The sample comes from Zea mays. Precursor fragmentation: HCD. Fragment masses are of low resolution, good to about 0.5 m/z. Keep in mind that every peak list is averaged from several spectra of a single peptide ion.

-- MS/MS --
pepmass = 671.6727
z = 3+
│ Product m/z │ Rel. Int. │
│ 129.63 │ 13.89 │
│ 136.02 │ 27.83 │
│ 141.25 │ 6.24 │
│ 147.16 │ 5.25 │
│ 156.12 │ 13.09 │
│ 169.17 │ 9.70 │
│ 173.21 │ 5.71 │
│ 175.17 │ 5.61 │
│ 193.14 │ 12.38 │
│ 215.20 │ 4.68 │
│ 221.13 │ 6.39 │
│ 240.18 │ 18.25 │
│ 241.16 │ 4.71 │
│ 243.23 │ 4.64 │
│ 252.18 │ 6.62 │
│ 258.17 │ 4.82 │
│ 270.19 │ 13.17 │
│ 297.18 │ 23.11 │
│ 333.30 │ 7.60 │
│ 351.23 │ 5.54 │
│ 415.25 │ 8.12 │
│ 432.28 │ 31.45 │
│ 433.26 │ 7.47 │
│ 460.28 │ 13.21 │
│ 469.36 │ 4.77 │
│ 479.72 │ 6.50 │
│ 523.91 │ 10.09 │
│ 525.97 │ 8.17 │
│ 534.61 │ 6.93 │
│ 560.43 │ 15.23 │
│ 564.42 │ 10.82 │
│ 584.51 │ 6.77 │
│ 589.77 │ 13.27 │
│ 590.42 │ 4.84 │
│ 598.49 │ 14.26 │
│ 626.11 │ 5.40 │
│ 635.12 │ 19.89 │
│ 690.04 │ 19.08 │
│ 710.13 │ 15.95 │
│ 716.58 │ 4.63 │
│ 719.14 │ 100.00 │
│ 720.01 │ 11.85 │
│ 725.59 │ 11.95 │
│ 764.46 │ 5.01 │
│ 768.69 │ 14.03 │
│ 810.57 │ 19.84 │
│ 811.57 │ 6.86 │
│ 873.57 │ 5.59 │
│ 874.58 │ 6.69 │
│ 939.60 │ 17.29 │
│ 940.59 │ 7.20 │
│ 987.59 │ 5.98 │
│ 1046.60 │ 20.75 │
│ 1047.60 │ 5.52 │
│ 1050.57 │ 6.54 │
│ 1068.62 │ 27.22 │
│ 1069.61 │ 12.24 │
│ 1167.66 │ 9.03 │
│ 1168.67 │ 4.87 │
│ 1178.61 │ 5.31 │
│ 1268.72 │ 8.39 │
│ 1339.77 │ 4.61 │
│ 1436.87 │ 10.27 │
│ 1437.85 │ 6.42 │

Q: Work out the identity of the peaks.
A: 175.17 y1; 333.30 y3; 432.28 y4; 560.43 y5; 810.57 y7; 939.60 y8; 1068.62 y9; 1167.66 y10; 584.51 y10^2; 1268.72 y11; 635.12 y11^2; 1339.77 y12; 1436.87 y13; 719.14 y13^2; 479.72 y13^3; 768.69 y14^2; 258.17 b2; 129.63 b2^2; 1050.57 y9-H2O; 525.97 y9-H2O^2; 626.11 y11-H2O^2; 710.13 y13-H2O^2; 240.18 b2-H2O; 297.18 b3-H2O; 460.28 b4-H2O; 136.02 immonium Y; 433.26 y4 13C; 811.57 y7 13C; 940.59 y8 13C; 1069.61 y9 13C; 1168.67 y10 13C; 1437.85 y13 13C

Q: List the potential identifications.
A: EQGYVPATVEEHLQVSAR, probability 99%